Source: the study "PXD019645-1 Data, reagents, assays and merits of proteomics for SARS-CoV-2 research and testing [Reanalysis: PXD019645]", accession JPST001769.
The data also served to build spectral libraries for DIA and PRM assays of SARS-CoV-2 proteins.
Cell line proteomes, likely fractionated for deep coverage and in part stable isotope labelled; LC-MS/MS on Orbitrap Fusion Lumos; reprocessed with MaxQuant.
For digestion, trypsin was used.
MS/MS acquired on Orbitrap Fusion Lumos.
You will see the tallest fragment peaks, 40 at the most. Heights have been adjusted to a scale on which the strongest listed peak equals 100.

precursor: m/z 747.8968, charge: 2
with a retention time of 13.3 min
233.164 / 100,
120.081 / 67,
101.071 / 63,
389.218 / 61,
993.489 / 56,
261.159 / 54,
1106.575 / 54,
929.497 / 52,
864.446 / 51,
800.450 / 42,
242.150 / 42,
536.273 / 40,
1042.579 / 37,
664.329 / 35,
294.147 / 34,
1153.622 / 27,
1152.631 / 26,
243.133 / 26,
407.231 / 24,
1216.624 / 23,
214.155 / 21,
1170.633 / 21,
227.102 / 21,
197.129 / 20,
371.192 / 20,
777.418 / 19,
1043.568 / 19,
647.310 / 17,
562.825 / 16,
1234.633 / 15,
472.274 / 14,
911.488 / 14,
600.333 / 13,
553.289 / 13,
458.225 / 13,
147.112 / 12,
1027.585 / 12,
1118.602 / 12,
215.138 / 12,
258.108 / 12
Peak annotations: 147.112 -> y1; 294.147 -> y2; 407.231 -> y3; 536.273 -> y4; 664.329 -> y5; 777.418 -> y6; 864.446 -> y7; 993.489 -> y8; 1106.575 -> y9; 1234.633 -> y10; 261.159 -> b2; 389.218 -> b3; 472.274 -> y4-CH4SO; 600.333 -> y5-CH4SO; 647.310 -> y5-NH3; 800.450 -> y7-CH4SO; 929.497 -> y8-CH4SO; 1042.579 -> y9-CH4SO; 1170.633 -> y10-CH4SO; 1216.624 -> y10-H2O; 233.164 -> a2; 214.155 -> int. LQ-CO; 215.138 -> int. LE-CO; 242.150 -> int. LQ; 243.133 -> int. LE; 258.108 -> int. QE; 371.192 -> int. QLE; 458.225 -> int. QLES; 101.071 -> Q immonium; 120.081 -> F immonium
First choice: FLQLESLQELM(+15.99)K (0.99)
Mods: oxidation on M11
Chemical formula: C67H111N15O21S
Error: -0.6 ppm
Intensity explained: 85%
Bonds covered: 10 of 11
Precursor neutral mass: 1493.779 Da
Stretches of unproven order: F1-L2